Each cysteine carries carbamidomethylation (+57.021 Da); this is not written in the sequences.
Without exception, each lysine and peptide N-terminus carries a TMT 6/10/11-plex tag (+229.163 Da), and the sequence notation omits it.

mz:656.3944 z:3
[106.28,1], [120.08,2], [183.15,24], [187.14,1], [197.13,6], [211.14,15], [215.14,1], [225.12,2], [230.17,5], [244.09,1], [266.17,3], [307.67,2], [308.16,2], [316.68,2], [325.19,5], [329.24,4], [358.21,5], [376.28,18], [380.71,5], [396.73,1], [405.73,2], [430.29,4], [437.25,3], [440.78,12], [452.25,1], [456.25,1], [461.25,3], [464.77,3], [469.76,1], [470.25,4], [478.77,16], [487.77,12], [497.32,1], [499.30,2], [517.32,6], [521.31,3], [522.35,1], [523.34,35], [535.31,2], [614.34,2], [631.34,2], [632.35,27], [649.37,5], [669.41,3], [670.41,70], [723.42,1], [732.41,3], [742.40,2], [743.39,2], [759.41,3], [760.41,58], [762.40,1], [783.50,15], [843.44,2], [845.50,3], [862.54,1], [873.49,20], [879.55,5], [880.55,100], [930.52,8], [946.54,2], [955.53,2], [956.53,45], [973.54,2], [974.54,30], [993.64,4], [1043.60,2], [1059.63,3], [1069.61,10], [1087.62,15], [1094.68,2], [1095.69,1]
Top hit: VTSDQLTLPIFFK
ID confidence: 0.99
Elemental formula: C88[13C]8H153N17[15N]2O24 | Explained intensity: 83% | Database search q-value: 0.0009 | Source protein: Uncharacterized protein (CHLRE_02g103300v5, A0A2K3E2F5) | Measured neutral mass: 1966.161 Da | Order not fixed by the main ion series: none
What each peak is: 880.55: y5, 670.41: y3, 760.41: b5, 956.53: b7-18, 523.34: y2, 974.54: b7, 632.35: b4, 183.15: int(LP-28), 873.49: b6, 376.28: y1, 211.14: int(LP), 783.50: y4, 1087.62: b8, 440.78: y5^2, 1069.61: b8-18, 197.13: int(LT-18), 517.32: b3, 358.21: int(PIF), 230.17: cleaved tag, 993.64: y6, 430.29: b2, 329.24: b1, 1059.63: a8, 845.50: a6, 732.41: a5, 946.54: a7, 1094.68: y7, 614.34: b4-18, 120.08: immonium F, 742.40: b5-18, 499.30: b3-18, 497.32: y6^2, 215.14: int(LT), 187.14: int(LT-28), 244.09: int(DQ)

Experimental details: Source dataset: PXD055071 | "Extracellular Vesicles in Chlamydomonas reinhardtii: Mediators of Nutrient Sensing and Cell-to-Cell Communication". Taxon: Chlamydomonas reinhardtii. Proteolysis: trypsin. These are HCD spectra acquired on Orbitrap Fusion.